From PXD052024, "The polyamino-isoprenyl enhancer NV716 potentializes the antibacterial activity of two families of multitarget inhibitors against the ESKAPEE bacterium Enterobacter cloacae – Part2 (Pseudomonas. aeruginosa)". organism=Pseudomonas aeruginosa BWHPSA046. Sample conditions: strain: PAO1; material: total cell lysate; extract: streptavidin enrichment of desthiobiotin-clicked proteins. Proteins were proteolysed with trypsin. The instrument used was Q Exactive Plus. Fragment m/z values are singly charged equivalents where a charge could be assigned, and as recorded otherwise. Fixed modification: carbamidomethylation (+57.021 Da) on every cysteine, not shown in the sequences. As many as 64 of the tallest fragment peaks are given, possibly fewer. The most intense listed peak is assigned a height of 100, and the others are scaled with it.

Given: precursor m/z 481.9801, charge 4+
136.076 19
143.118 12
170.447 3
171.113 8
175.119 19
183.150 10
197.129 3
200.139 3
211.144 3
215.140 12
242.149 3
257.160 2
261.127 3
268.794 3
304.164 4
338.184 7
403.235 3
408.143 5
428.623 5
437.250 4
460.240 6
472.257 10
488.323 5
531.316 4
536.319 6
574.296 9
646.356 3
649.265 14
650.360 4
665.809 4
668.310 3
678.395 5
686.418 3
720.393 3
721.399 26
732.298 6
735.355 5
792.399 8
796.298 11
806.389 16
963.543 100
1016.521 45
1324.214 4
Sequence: M(ox)RTEDM(ox)LPICDKLDR
How sure: secure
Next best: none close
Modifications: oxidation on M1 and oxidation on M6 | Molecular formula: C77H133N23O28S3 | Monoisotopic mass: 1923.8853 Da | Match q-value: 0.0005 | Order taken from the database: M1-D5, L13-D14
Fragment matches:
| m/z | ion |
|---|---|
| 1016.521 | y8 |
| 175.119 | y1 |
| 806.389 | y6 |
| 649.265 | b5 |
| 796.298 | b6 |
| 460.240 | y7^2 |
| 732.298 | b6-64 |
| 531.316 | y4 |
| 646.356 | y5 |
| 403.235 | y3 |
| 257.160 | y4-18^2 |